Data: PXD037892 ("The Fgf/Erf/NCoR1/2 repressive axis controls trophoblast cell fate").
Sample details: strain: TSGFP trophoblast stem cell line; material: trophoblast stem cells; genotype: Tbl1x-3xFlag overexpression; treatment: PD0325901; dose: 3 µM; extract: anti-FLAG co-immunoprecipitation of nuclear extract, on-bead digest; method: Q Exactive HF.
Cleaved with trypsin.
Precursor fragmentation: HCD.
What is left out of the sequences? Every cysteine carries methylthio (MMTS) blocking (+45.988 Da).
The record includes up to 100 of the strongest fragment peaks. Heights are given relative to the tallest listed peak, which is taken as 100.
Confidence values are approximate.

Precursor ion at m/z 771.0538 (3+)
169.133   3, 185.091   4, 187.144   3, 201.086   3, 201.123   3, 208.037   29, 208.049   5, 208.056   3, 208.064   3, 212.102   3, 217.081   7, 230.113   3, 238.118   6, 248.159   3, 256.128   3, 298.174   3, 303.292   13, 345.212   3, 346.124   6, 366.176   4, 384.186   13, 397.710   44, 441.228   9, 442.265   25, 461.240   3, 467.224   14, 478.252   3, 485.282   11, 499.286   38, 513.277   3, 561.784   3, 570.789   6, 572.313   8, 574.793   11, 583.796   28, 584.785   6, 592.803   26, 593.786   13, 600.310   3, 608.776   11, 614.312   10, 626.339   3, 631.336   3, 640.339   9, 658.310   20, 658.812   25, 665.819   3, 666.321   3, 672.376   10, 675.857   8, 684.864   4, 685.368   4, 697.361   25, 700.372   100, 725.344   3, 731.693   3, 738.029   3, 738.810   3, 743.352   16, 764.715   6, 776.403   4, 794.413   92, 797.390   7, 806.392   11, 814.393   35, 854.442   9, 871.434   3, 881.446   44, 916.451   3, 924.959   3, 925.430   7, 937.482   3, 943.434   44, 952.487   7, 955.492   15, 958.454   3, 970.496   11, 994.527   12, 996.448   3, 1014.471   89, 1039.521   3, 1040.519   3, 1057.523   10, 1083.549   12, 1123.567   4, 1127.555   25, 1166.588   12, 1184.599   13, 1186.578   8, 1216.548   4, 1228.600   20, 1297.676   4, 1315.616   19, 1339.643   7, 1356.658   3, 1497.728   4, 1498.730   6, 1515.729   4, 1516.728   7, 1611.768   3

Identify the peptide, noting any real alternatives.
RSLQSQPGTQTLAEAEDGPPTK
Confidence: very strong

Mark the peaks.
700.372 b6; 1014.471 y10; 943.434 y9; 499.286 y5; 814.393 y8; 583.796 b11-H2O^2; 592.803 b11^2; 442.265 y4; 1127.555 y11; 1228.600 y12; 743.352 y7; 955.492 b9; 1184.599 b11; 384.186 internal-QPGT; 1083.549 b10; 1166.588 b11-H2O; 485.282 b4; 806.392 y16^2; 672.376 a6; 614.312 y6; 640.339 b12-H2O^2; 854.442 b8; 675.857 b13-H2O^2; 572.313 b5; 1339.643 y13-NH3; 925.430 y9-H2O; 797.390 y16-H2O^2; 238.118 internal-PGT-H2O; 1297.676 b12; 685.368 b13^2+i; 684.864 b13^2; 1356.658 y13; 256.128 internal-PGT; 201.086 internal-AE; 201.123 internal-SL; 937.482 b9-H2O; 345.212 y3; 725.344 y7-H2O; 478.252 b9^2; 230.113 internal-TQ; 248.159 y2; 212.102 internal-TQ-H2O; 1611.768 y16

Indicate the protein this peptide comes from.
Target of EGR1 protein 1 (Toe1, Q9D2E2), residues 348 to 369.

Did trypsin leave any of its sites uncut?
1 skipped, after R1.

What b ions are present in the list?
b4, b5, b6, b8, b9, b10, b11, b12 and b13.